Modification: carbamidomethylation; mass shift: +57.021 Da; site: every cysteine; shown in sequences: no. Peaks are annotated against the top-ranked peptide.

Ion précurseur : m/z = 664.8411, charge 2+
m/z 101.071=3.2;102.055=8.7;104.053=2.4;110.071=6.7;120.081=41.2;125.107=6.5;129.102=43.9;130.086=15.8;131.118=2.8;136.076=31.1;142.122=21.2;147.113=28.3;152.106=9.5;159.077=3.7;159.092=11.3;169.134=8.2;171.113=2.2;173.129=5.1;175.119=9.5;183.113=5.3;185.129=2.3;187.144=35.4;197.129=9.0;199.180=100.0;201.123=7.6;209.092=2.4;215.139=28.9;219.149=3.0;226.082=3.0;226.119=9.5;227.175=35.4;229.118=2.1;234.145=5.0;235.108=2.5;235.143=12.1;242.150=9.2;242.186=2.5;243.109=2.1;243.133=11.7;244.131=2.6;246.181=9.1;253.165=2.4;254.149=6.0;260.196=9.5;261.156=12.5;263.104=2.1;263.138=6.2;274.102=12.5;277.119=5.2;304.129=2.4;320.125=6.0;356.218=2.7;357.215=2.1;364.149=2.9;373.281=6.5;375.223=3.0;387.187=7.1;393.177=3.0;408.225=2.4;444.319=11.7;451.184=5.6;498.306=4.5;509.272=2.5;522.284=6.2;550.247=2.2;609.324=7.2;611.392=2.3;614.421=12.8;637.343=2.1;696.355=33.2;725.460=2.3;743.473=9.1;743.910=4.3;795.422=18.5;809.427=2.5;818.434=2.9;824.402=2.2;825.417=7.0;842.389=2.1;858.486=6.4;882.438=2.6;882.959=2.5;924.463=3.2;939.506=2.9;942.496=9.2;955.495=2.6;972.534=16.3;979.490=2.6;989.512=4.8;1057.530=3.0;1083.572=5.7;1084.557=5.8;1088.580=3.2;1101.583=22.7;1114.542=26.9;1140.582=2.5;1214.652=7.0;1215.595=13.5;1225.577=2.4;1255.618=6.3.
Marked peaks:
102.055 → imm. E
120.081 → imm. F
129.102 → y1-H2O
130.086 → y1-NH3
147.113 → y1
187.144 → a2
197.129 → b2-H2O
215.139 → b2
246.181 → y2
254.149 → b3-H2O
274.102 → internal TGD
320.125 → internal GDF
357.215 → y3-H2O
364.149 → internal SFE
375.223 → y3
387.187 → b4
451.184 → internal SSFE
609.324 → y5
696.355 → y6
795.422 → y7
942.496 → y8
1057.530 → y9
1114.542 → y10
1215.595 → y11
Peptide matches:
#1 LTGDFVSSFEVK 99%
Modified residues: none
Chemical formula: C61H93N13O20
Theoretical neutral mass: 1327.6660 Da
Bonds covered: 10 of 11
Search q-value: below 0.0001
Neutral mass: 1327.668 Da
Order taken from the database: S8-F9

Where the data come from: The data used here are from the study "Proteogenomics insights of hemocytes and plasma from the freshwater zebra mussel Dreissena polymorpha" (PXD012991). The sample derives from Dreissena polymorpha. The digest was prepared with trypsin. Note that the instrument was Q Exactive.